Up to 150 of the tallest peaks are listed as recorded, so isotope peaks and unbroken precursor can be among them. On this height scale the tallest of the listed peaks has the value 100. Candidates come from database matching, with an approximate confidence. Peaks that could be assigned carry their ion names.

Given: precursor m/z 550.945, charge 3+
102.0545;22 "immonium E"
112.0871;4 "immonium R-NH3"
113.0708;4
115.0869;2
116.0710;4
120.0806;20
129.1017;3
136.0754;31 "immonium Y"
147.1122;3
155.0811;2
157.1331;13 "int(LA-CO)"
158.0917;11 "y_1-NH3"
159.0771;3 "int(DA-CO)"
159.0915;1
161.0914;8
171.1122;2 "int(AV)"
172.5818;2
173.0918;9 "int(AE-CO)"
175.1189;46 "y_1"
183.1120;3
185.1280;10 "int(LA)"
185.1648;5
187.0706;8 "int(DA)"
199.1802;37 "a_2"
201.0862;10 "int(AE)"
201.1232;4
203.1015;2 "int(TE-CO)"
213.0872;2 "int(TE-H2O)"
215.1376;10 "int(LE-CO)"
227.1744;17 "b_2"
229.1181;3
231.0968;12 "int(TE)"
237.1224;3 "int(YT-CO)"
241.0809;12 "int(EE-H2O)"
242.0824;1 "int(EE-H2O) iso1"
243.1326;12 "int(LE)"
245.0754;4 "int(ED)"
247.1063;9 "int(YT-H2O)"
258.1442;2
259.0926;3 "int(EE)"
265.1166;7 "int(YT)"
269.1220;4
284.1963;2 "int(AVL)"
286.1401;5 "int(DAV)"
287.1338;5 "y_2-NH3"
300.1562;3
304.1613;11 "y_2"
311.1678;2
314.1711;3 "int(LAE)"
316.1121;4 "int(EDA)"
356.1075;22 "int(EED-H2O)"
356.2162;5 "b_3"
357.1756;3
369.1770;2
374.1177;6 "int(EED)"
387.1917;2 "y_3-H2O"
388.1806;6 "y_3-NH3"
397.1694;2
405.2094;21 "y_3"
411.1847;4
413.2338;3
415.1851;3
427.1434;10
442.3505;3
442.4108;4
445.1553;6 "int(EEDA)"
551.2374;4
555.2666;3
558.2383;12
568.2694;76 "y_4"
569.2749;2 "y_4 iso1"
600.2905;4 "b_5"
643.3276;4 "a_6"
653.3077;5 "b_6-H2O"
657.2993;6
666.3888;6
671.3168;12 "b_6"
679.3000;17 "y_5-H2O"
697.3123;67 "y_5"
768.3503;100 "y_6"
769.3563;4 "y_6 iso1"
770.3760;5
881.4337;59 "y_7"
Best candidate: LLEEDAVLAEYTER, probability 0.99
Elemental formula: C72H115N17O27
Backbone bonds with an ion: 11 of 13
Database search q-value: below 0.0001
From protein: Methyl-galactoside transport system permease (HMPREF9195_01201, A0AA87NM37)
Residues: 26-39

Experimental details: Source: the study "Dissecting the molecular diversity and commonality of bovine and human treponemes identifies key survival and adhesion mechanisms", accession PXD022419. Cell pellets lysed in SDS/DTT with heating and sonication, FASP digestion with trypsin, desalted; nanoLC on a 50 cm C18 column with a 90 min gradient; Q Exactive data-dependent top-10 HCD. The digesting enzyme was trypsin. Spectra from Q Exactive.